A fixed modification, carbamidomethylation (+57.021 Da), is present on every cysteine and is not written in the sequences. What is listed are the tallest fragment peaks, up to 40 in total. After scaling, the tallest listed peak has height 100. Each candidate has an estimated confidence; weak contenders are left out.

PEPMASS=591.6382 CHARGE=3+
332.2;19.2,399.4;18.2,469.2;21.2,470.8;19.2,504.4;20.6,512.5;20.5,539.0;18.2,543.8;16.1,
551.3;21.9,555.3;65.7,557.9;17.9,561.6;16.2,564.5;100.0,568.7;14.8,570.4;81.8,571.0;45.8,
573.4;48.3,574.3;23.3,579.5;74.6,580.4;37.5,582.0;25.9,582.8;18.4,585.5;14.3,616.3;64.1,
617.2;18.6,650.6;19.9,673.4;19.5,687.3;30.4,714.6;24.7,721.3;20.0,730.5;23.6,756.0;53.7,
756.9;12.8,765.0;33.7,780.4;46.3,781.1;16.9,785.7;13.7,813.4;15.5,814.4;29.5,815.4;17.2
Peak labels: 332.2 (y3); 469.2 (y4); 616.3 (y5); 687.3 (y6); 650.6 (y11++); 714.6 (y12++); 765.0 (y13++); 813.4 (y14++); 543.8 (b9++); 579.5 (b10++); 721.3 (b12++); 785.7 (b13++); 570.4 (b10-H2O++ or b5-NH3); 617.2 (y5 M+1)
Rank 1: M[Oxidation]PTKLELEQAFHQGK (confidence 99%)
Chemical formula: C78H125N21O24S | Calculated monoisotopic mass: 1771.8927 Da | Error: +0.0 ppm | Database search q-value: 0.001 | Source protein: NAD(P)H dehydrogenase (quinone) (KP509_35G040600, A0A8T2QGB4) | Protein's organism: Ceratopteris richardii | Observed mass: 1771.893 Da | Stretches of unproven order: L5-Q9, G14-K15

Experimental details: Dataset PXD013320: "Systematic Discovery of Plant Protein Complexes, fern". Organism of origin: Ceratopteris richardii. Sample conditions: run type: fraction series; material: frond extract; extract: native extract, size exclusion chromatography. Proteolytic enzyme: trypsin. Acquisition was done on Orbitrap Fusion. The fragment scans are low resolution (about ±0.5 m/z).